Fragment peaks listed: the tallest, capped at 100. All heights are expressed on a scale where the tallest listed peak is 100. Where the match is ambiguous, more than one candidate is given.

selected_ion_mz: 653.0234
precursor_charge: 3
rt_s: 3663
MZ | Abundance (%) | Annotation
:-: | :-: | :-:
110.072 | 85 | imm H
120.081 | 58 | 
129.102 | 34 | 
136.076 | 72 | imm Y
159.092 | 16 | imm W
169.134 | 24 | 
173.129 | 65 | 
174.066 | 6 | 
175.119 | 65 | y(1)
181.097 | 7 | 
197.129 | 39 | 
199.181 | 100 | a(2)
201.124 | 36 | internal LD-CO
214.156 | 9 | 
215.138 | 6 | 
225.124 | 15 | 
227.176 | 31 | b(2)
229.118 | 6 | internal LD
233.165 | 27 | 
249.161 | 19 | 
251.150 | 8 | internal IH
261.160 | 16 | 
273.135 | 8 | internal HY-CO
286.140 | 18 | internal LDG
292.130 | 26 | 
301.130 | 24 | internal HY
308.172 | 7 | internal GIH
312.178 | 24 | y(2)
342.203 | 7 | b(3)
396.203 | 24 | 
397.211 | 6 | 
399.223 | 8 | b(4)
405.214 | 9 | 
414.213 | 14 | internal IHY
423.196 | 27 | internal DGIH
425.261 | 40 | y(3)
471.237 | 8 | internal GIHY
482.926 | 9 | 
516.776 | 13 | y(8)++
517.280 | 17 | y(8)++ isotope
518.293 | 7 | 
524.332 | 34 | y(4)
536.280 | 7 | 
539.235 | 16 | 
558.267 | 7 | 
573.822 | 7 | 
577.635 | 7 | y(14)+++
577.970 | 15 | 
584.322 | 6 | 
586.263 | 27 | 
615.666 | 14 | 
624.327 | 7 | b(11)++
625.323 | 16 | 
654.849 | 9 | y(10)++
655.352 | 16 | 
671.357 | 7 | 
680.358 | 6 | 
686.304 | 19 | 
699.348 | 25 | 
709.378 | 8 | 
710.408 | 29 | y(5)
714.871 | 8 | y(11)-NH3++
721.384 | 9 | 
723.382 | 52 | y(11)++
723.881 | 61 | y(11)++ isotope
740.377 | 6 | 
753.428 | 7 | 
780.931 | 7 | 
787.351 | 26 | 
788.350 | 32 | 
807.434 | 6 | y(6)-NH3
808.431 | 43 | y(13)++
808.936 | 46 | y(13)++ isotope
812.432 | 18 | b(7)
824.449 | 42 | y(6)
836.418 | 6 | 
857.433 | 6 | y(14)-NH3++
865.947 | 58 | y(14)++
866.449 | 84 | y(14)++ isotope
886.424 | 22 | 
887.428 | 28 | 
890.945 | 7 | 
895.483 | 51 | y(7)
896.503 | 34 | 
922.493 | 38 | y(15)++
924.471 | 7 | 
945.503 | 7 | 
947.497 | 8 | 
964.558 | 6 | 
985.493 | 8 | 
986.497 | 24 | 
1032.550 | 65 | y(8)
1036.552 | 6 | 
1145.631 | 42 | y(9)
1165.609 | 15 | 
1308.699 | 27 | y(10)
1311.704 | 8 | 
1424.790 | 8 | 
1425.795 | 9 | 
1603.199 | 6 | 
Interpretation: ILDGIHYLHANWVLHR
Conf.: 0.99
Also possible: n/a
Calculated mass: 1956.0482 Da
Precursor error: +0.1 ppm
Bond coverage: 15 of 15
Residues the ladder does not order: none

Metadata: Sample from Homo sapiens. MS/MS fragmentation: HCD.